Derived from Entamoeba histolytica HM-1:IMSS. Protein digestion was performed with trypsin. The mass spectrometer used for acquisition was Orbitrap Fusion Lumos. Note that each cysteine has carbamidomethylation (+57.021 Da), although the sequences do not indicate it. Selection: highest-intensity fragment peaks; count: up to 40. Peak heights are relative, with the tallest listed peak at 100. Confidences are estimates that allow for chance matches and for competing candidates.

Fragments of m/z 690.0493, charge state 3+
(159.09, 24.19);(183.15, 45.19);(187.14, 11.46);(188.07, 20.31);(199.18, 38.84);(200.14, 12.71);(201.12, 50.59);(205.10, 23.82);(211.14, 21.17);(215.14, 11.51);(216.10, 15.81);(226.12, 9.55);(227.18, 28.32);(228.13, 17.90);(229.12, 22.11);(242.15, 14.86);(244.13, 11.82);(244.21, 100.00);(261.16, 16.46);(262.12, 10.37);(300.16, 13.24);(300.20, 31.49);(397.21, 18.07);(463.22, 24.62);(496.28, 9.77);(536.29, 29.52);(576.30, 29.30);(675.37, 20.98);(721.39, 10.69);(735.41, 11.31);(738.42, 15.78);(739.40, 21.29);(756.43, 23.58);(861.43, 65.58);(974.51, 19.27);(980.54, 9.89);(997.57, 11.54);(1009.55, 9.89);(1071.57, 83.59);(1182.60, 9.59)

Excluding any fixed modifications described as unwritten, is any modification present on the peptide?
No, none.

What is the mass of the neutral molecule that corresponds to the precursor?
Subtract 1.00728 from the m/z and multiply the result by 3: 2067.126 Da.

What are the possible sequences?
{"LLINTNSLQPLGEVLSDNK": "very strong"}

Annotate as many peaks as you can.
{"y2": 261.16, "y4": 463.22, "y5": 576.30, "y6": 675.37, "y8": 861.43, "y9": 974.51, "y10": 1071.57, "y10²⁺": 536.29, "b2": 227.18, "b7": 756.43, "b9": 997.57, "y2-NH3": 244.13, "y11-NH3": 1182.60, "b7-H2O": 738.42, "b7-NH3": 739.40, "b9-NH3": 980.54, "a2": 199.18, "int. PL-CO": 183.15, "int. IN-CO": 200.14, "int. SL": 201.12, "int. PL": 211.14, "int. NT": 216.10, "int. QP": 226.12, "int. IN": 228.13, "int. EV": 229.12, "int. LQ": 242.15, "int. LGE": 300.16, "int. PLGE": 397.21, "int. PLGEV": 496.28}

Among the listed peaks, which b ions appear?
b2, b7 and b9.

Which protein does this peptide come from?
protein-serine/threonine phosphatase (EHI_193480, B1N3Q8), residues 243 to 261 (not unique: other genes encoding it, 1).

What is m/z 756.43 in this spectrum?
The m/z 756.43 peak is b7, meaning the first 7 residues (LLINTNS), charge 1+.